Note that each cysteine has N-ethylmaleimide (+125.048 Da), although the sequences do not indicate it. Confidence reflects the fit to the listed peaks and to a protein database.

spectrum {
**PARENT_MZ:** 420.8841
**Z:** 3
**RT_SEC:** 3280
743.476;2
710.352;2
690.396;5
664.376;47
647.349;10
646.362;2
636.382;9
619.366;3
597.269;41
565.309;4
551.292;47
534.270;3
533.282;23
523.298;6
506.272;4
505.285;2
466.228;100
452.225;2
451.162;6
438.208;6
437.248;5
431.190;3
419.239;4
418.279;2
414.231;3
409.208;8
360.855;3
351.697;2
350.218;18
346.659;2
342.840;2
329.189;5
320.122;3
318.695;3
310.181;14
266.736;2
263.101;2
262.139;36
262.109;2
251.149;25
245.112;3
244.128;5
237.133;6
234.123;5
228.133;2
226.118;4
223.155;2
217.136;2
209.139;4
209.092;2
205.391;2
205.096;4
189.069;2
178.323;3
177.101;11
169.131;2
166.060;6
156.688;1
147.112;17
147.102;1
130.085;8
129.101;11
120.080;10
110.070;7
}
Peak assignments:
y1+	147.112
y2+	262.139
y3+	409.208
y4+	466.228
y5+	597.269
y6+	710.352
b2+	251.149
b3+	350.218
b4+	437.248
b5+	551.292
b6+	664.376
y1-H2O+	129.101
y1-NH3+	130.085
y2-H2O+	244.128
y2-NH3+	245.112
b4-H2O+	419.239
b5-H2O+	533.282
b5-NH3+	534.270
b6-H2O+	646.362
b6-NH3+	647.349
a2+	223.155
a5+	523.298
a6+	636.382
int(GF-CO)	177.101
int(MG)	189.069
int(GF)	205.096
int(HV-CO)	209.139
int(NL)	228.133
int(HV)	237.133
int(FD)	263.101
int(GFD)	320.122
int(VSNL)	414.231
int(HVSN)	438.208
int(MGFD)	451.162
immonium H	110.070
immonium F	120.080
Proposed peptide: IHVSNLMGFDK
Assignment confidence: high, 99%
Modifications: none
Elemental formula: C56H89N15O16S
Precursor error: -2.2 ppm
Share of listed intensity explained: 84%
Cleavages seen: 9 of 10
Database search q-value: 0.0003
Observed mass: 1259.630 Da
Order taken from the database: I1-H2

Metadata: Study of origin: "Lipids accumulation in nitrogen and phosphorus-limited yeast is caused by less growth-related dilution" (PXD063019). Organisms in this study: Yarrowia lipolytica and Rhodotorula toruloides. Experimental condition: strain: IFO0880; material: cells; method: label-free data-dependent acquisition, Orbitrap Fusion Lumos. Protease: trypsin. Fragment ions were generated by HCD.